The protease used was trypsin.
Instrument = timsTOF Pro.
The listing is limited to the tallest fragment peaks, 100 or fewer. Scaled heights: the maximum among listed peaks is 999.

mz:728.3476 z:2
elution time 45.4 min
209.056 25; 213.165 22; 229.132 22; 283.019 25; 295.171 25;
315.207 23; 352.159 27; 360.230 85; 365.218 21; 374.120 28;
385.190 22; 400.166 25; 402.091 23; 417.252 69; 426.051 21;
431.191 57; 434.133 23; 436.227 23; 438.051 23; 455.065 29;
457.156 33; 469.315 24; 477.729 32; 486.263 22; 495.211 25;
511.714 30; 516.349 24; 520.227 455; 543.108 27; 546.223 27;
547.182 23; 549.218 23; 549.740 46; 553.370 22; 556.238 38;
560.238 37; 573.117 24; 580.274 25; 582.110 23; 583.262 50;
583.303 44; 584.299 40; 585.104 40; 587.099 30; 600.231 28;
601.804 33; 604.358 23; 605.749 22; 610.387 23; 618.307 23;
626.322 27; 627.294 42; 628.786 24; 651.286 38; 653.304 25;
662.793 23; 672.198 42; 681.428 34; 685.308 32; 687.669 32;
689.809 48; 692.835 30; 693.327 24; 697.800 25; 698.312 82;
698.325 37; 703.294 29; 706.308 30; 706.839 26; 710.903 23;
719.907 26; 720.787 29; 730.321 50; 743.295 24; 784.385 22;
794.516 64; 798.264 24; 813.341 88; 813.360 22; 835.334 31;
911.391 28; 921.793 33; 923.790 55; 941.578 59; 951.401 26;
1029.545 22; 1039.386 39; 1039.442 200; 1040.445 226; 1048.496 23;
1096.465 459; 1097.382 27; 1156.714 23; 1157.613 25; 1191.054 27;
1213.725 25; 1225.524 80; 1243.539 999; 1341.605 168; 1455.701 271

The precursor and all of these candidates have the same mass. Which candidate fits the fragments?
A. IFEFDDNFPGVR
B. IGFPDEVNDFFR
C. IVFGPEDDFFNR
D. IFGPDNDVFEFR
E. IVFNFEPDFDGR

IVFGPEDDFFNR, listed as C. Matching the b and y ions to the spectrum gives 0 for A, 1 for B, 10 for C, 0 for D and 4 for E.

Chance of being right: 0.99
Fragment assignments:
  360.230 b3
  417.252 b4
  431.191 int FGPE
  436.227 y3
  457.156 int PEDD
  511.714 y8-NH3²⁺
  520.227 y8²⁺
  583.303 y4
  662.793 y11-H2O²⁺
  698.325 y5
  813.360 y6
  1039.442 y8
  1040.445 y8 isotope
  1096.465 y9
  1225.524 y10-H2O
  1243.539 y10